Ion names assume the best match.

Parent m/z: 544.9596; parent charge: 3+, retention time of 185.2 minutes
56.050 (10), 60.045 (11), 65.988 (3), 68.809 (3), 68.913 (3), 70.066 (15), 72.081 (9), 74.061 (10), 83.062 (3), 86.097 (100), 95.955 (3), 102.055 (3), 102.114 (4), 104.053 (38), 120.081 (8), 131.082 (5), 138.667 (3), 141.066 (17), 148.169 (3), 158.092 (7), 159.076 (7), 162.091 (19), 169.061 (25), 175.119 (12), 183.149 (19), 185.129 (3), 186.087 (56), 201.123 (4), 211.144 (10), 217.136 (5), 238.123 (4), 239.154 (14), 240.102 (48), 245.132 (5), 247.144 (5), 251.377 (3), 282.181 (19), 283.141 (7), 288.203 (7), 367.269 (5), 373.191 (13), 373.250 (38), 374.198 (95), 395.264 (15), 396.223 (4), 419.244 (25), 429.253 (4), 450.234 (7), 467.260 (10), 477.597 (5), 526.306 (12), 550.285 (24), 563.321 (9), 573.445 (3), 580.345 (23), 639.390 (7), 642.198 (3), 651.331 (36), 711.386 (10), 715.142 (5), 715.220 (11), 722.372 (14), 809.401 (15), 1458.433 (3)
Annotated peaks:
  60.045 imm. S
  70.066 imm. P
  74.061 imm. T
  86.097 imm. L/I
  104.053 imm. M
  131.082 internal SA-CO
  141.066 internal SA-H2O
  158.092 a2
  159.076 internal SA
  169.061 b2-NH3
  175.119 y1
  183.149 internal PI-CO
  185.129 internal IA
  186.087 b2
  201.123 internal LS
  211.144 internal PI
  217.136 internal LM-CO
  245.132 internal LM
  282.181 internal PIA
  283.141 b3
  288.203 y2
  395.264 internal PIAL
  396.223 b4
  419.244 y3
  429.253 internal IALM
  450.234 b5-NH3
  467.260 b5
  526.306 internal PIALM
  550.285 y4
  563.321 b6-NH3
  580.345 b6
  639.390 internal PIALML
  651.331 y5
  711.386 b7
  722.372 y6
  809.401 y7
Possible identities:
1) ANPIALMLSATMMLR: 99%
Matched intensity: 64%; Cleavages seen: 13 of 14; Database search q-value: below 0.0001; Species: Cryptococcus neoformans; Precursor neutral mass: 1631.857 Da; Order not shown by the fragments: A1-N2

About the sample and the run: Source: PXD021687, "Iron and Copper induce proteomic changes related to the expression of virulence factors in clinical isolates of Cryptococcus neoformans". Source organism: Cryptococcus neoformans VNI. The sample: strain: clinical isolate 2807 (VNI); material: cytoplasmic protein extract of yeast cells; medium: minimal medium. Proteolytic enzyme: trypsin. Analysis was carried out on Q Exactive HF.